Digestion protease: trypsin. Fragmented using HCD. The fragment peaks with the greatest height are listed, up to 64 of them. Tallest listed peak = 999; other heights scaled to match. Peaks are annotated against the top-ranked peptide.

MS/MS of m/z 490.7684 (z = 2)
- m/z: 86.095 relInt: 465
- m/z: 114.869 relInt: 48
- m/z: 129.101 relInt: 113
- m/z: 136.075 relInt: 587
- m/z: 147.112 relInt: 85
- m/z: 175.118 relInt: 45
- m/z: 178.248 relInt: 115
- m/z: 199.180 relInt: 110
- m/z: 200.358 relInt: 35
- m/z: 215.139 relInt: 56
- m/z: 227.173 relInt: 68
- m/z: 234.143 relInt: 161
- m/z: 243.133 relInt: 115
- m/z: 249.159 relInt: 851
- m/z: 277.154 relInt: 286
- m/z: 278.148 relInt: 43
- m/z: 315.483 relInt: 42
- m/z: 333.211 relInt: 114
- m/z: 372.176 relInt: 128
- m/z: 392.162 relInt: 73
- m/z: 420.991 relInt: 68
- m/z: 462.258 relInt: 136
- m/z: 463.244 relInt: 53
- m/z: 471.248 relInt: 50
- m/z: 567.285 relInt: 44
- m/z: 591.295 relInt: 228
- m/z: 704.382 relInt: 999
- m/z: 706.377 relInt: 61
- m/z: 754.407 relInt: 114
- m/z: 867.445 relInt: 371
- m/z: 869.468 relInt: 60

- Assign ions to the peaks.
  y6 (704.382); a2 (249.159); Y immonium (136.075); L/I immonium (86.095); y7 (867.445); b2 (277.154); y5 (591.295); y2 (234.143); y4 (462.258); LEE internal (372.176); LE internal (243.133); y3 (333.211); y1-H2O (129.101); y1 (147.112); LE-CO internal (215.139)

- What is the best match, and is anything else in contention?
    LYLEEVSK - confident, 99%

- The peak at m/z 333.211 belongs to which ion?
  The signal at m/z 333.211 is annotated y3: the last 3 residues (VSK), charge 1+.

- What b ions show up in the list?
  b2.